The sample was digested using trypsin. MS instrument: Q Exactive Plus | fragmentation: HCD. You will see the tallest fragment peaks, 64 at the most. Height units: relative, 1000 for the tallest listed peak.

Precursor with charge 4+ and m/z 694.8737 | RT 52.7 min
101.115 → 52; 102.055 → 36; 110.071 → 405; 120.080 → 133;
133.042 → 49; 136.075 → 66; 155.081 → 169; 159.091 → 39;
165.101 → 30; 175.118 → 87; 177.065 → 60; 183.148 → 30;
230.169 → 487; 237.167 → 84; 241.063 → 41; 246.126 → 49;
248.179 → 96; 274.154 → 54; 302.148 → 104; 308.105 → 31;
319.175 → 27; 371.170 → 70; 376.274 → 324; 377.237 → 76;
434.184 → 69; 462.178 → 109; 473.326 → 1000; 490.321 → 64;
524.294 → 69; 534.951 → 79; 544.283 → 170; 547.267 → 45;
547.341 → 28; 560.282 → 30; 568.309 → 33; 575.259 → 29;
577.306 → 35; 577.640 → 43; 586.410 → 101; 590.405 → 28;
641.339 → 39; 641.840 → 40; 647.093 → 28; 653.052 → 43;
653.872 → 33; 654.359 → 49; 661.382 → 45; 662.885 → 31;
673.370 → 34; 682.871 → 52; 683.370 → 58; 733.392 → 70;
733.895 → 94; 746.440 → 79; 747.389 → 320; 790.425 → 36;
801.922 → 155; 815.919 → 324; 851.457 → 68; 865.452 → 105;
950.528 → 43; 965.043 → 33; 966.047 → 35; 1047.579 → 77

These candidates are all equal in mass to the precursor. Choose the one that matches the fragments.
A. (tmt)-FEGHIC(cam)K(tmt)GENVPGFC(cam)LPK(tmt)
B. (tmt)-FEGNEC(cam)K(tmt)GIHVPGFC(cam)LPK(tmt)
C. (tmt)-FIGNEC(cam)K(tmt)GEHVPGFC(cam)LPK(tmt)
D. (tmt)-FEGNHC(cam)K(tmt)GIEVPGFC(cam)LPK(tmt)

Option C: (tmt)-FIGNEC(cam)K(tmt)GEHVPGFC(cam)LPK(tmt). The counts of b and y ions that match are 13 for A, 14 for B, 20 for C and 13 for D.

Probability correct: 0.99
Fragment annotation: 376.274 is y1; 473.326 is y2; 237.167 is y2²⁺; 586.410 is y3; 746.440 is y4; 950.528 is y6; 1047.579 is y7; 524.294 is y7²⁺; 377.237 is b1; 490.321 is b2; 547.341 is b3; 661.382 is b4; 790.425 is b5; 654.359 is b7²⁺; 682.871 is b8²⁺; 747.389 is b9²⁺; 815.919 is b10²⁺; 544.283 is b10³⁺; 865.452 is b11²⁺; 577.306 is b11³⁺; 155.081 is internal-PG; 302.148 is internal-PGF; 308.105 is internal-FC(cam); 371.170 is internal-C(cam)LP; 462.178 is internal-PGFC(cam); 575.259 is internal-PGFC(cam)L; 102.055 is immonium E; 110.071 is immonium H; 120.080 is immonium F; 133.042 is immonium C(cam); 230.169 is tag ion; 577.640 is b11³⁺ iso1; 683.370 is b8²⁺ iso1